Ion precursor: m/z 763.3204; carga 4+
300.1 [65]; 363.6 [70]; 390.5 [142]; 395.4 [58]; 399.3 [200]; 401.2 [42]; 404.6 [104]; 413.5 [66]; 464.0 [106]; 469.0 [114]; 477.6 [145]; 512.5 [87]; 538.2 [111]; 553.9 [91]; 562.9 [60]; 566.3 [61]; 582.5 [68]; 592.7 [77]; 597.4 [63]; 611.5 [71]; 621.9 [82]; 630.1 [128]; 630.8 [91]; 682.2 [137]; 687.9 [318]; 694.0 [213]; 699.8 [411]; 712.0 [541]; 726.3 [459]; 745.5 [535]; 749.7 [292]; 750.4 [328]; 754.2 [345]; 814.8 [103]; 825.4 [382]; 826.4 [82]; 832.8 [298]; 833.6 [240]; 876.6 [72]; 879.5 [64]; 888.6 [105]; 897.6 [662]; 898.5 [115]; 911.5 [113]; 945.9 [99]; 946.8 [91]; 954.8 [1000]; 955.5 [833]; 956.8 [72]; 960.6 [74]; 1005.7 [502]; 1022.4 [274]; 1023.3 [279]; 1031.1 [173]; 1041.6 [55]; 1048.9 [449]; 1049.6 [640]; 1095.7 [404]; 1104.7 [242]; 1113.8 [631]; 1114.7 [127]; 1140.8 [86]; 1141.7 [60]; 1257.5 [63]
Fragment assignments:
ion	m/z
y9(2+)	566.3
y11(2+)	712.0
y13(2+)	832.8
y14(2+)	897.6
y16(2+)	1005.7
y17(2+)	1048.9
y17(3+)	699.8
y18(2+)	1113.8
b5	597.4
b6	726.3
b6(2+)	363.6
b7	825.4
b7(2+)	413.5
b8(2+)	477.6
b9	1041.6
b11	1257.5
b12(2+)	694.0
b14(2+)	814.8
b16(2+)	960.6
y18-H2O(2+)	1104.7
b9-H2O	1023.3
y23(3+) or y15-H2O(2+)	945.9
b7 M+1	826.4
Leading candidate: DTHENEVESTDEEIYQSEDNHQEHK[Label:13C(6)15N(2)] (0.99)
Modified residues: a heavy SILAC label on K25; Monoisotopic mass: 3049.2537 Da; Error: -0.4 ppm; Species: Staphylococcus aureus; Observed mass: 3049.252 Da; Stretches of unproven order: D1-N5, T10-D11, E13-I14, Y15-Q16, S17-K25

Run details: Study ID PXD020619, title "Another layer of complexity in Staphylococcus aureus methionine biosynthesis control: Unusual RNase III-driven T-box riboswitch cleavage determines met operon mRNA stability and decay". The sample originates from Staphylococcus aureus subsp. aureus str. Newman. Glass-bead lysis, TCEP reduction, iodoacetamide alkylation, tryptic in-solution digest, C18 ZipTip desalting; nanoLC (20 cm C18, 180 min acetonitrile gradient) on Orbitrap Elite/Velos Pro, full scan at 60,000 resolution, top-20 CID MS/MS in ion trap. Experimental condition: strain: Newman; material: cells; medium: chemically defined medium without methionine; treatment: methionine addition after methionine deprivation; dose: 10 mM methionine. Proteins were proteolysed with trypsin. Fragment tolerance: 0.5 m/z.